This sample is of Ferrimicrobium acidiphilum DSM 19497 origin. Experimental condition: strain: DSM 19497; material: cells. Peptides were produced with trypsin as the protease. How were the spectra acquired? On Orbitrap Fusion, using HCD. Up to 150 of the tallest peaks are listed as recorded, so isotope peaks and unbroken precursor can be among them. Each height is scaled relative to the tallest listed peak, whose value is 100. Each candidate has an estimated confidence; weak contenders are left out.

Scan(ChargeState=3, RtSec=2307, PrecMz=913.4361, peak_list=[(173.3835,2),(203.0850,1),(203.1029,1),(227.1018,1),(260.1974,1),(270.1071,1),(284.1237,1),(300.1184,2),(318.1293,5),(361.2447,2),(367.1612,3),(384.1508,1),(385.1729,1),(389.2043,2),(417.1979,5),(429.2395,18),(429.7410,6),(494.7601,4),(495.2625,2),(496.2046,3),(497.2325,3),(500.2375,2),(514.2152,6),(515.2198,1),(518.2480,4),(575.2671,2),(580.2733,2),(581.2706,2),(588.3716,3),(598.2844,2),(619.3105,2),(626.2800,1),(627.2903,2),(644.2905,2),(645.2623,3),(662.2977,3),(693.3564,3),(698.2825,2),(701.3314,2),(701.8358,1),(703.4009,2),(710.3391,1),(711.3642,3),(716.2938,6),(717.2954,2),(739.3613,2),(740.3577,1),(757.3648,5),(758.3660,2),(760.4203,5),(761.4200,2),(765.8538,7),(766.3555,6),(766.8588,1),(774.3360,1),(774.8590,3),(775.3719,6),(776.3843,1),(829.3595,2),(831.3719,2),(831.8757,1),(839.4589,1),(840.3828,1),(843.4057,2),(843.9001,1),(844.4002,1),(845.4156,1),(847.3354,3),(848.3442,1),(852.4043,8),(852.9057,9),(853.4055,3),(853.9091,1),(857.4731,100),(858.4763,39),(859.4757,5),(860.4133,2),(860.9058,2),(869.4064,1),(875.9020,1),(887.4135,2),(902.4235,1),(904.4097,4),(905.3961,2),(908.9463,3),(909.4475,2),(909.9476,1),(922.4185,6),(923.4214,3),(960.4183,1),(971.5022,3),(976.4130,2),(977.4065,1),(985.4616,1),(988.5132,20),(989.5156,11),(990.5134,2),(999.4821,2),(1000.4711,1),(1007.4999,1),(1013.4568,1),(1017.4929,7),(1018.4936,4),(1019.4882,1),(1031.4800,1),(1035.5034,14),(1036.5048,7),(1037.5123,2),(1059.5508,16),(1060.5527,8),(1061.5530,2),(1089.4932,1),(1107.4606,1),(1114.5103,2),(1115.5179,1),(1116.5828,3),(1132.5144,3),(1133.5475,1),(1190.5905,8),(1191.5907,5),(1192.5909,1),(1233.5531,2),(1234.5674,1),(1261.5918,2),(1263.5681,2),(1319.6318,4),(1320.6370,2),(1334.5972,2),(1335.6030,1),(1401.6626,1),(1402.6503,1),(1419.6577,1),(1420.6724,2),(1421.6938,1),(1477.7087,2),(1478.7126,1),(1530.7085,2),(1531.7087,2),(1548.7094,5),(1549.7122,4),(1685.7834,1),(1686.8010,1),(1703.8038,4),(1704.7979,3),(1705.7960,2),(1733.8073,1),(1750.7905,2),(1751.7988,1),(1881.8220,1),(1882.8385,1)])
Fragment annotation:
260.1974,y2 +IK
361.2447,y3 +T
588.3716,y5 +NI
703.4009,y6 +D
760.4203,y7 +G
857.4731,y8 +P
429.2395,y8 2+
988.5132,y9 +M
494.7601,y9 2+
1059.5508,y10 +A
1190.5905,y11 +M
1319.6318,y12 +E
1420.6724,y13 +T
1477.7087,y14 +G
739.3613,y14 2+
1703.8038,y16 +PE
852.4043,y16 2+
908.9463,y17 2+ +L
203.1029,b2 +TT
318.1293,b3 +D
417.1979,b4 +V
518.2480,b5 +T
575.2671,b6 +G
662.2977,b7 +S
922.4185,b9 +IM[Oxidation]
1035.5034,b10 +L
1261.5918,b12 +PE
1419.6577,b14 +GT
1548.7094,b15 +E
1750.7905,b17 +MA
1881.8220,b18 +M
839.4589,y8-H2O
1685.7834,y16-H2O
300.1184,b3-H2O
500.2375,b5-H2O
644.2905,b7-H2O
904.4097,b9-H2O
971.5022,b10-CH4SO
1017.4929,b10-H2O
1401.6626,b14-H2O
1530.7085,b15-H2O
389.2043,a4
203.0850,internal MA
227.1018,internal PE
270.1071,internal PGD
284.1237,internal PEG
384.1508,internal PGDN
385.1729,internal PEGT
497.2325,internal PGDNI
514.2152,internal PEGTE
598.2844,internal PGDNIT
429.7410,y8 2+ isotope
495.2625,y9 2+ isotope
515.2198,internal PEGTE isotope
761.4200,y7 isotope
852.9057,y16 2+ isotope
853.4055,y16 2+ 2nd isotope
853.9091,y16 2+ 3rd isotope
858.4763,y8 isotope
859.4757,y8 2nd isotope
909.4475,y17 2+ isotope
909.9476,y17 2+ 2nd isotope
923.4214,b9 isotope
989.5156,y9 isotope
990.5134,y9 2nd isotope
1018.4936,b10-H2O isotope
1019.4882,b10-H2O 2nd isotope
1036.5048,b10 isotope
1037.5123,b10 2nd isotope
1060.5527,y10 isotope
1061.5530,y10 2nd isotope
1191.5907,y11 isotope
1192.5909,y11 2nd isotope
1320.6370,y12 isotope
1478.7126,y14 isotope
1531.7087,b15-H2O isotope
1549.7122,b15 isotope
1686.8010,y16-H2O isotope
1704.7979,y16 isotope
1705.7960,y16 2nd isotope
1751.7988,b17 isotope
1882.8385,b18 isotope
Possible sequences:
- TTDVTGSIM[Oxidation]LPEGTEMAMPGDNITIK (very high, 99%)
PTMs: oxidation on M9; Molecular formula: C114H192N28O43S3; Monoisotopic mass: 2737.2860 Da; Mass error: +0.2 ppm; Matched intensity: 76%; Stretches of unproven order: I8-M9, P11-E12, N22-I23, I25-K26